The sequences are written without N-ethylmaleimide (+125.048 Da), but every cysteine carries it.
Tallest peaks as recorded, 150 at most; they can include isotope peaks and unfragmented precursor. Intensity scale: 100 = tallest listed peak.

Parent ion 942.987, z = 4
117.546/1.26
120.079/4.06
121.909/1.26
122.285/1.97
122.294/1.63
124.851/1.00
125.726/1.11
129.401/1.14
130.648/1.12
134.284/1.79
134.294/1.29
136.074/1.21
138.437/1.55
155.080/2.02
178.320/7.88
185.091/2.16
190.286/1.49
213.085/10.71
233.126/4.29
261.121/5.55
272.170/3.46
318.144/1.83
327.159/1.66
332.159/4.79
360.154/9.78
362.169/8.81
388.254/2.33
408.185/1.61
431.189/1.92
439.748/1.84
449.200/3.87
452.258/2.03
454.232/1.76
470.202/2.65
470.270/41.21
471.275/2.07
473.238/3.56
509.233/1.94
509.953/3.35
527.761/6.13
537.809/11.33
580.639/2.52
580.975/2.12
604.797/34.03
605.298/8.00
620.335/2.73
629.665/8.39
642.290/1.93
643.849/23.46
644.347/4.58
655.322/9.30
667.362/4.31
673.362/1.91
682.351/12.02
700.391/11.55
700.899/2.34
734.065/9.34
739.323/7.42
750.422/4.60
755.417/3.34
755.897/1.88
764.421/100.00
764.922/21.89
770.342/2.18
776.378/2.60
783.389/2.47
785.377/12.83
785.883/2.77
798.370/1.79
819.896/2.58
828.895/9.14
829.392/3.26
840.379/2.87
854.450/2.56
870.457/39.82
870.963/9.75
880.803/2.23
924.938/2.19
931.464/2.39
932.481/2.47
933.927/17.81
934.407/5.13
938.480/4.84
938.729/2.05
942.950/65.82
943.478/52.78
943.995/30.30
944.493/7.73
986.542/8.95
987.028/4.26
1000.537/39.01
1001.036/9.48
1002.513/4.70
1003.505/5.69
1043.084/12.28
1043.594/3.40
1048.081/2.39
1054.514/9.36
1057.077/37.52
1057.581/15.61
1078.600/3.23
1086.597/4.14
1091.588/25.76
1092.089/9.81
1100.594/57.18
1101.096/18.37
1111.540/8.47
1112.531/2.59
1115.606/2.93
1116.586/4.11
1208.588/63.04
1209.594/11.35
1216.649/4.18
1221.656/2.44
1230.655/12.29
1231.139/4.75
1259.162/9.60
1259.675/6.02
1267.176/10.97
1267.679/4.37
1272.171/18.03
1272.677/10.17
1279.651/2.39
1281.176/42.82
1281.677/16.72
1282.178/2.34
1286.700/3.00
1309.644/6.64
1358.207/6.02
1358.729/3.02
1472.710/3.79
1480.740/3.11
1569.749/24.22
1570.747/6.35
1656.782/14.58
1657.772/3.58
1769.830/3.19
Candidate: RPARPTAQPVPDLQPDFLISPYTPGPSSTPDPTPR
Conf.: 0.98
Calculated mass: 3767.9271 Da
Share of listed intensity explained: 72%
Cleavages seen: 19 of 34
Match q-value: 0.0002
Taxon: Rhodotorula toruloides
Fragment assignments: 272.170 y2; 470.270 y4; 682.351 y6; 783.389 y7; 1054.514 y10; 527.761 y10²⁺; 1111.540 y11; 1208.588 y12; 604.797 y12²⁺; 1309.644 y13; 655.322 y13²⁺; 1472.710 y14; 1569.749 y15; 785.377 y15²⁺; 1656.782 y16; 828.895 y16²⁺; 439.748 b8²⁺; 537.809 b10²⁺; 1286.700 b12; 643.849 b12²⁺; 700.391 b13²⁺; 764.421 b14²⁺; 509.953 b14³⁺; 870.457 b16²⁺; 580.639 b16³⁺; 629.665 b17³⁺; 1000.537 b18²⁺; 667.362 b18³⁺; 1057.077 b19²⁺; 1100.594 b20²⁺; 734.065 b20³⁺; 1230.655 b22²⁺; 1281.176 b23²⁺; 854.450 b23³⁺; 1358.207 b25²⁺; 452.258 y4-H2O; 776.378 y15-H2O²⁺; 819.896 y16-H2O²⁺; 755.417 b14-H2O²⁺; 1048.081 b19-H2O²⁺; 1091.588 b20-H2O²⁺; 1221.656 b22-H2O²⁺; 1272.171 b23-H2O²⁺; 938.480 precursor-H2O⁴⁺; 938.729 precursor-NH3⁴⁺; 155.080 int. PG; 185.091 int. SP; 213.085 int. PD; 233.126 int. PY-CO; 261.121 int. PY; 360.154 int. PDF; 362.169 int. PYT; 449.200 int. SPYT; 473.238 int. PDFL; 120.079 imm F; 136.074 imm Y; 471.275 y4 iso1; 580.975 b16³⁺ iso1; 605.298 y12²⁺ iso1; 644.347 b12²⁺ iso1; 764.922 b14²⁺ iso1; 785.883 y15²⁺ iso1; 829.392 y16²⁺ iso1; 870.963 b16²⁺ iso1; 1001.036 b18²⁺ iso1; 1057.581 b19²⁺ iso1; 1092.089 b20-H2O²⁺ iso1; 1101.096 b20²⁺ iso1; 1209.594 y12 iso1; 1272.677 b23-H2O²⁺ iso1; 1281.677 b23²⁺ iso1; 1282.178 b23²⁺ iso2; 1570.747 y15 iso1; 1657.772 y16 iso1

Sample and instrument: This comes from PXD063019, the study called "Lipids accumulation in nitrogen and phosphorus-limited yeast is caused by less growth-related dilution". Species listed for the study: Yarrowia lipolytica and Rhodotorula toruloides. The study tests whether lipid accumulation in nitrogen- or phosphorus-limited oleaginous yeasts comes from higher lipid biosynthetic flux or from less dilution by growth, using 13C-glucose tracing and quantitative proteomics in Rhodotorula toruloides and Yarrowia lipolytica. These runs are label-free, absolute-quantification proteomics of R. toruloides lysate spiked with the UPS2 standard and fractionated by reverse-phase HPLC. Recorded for this sample: strain: IFO0880; material: cells; method: label-free data-dependent acquisition, Orbitrap Fusion Lumos. Proteins were subjected to digestion with trypsin. Fragmentation was done with HCD.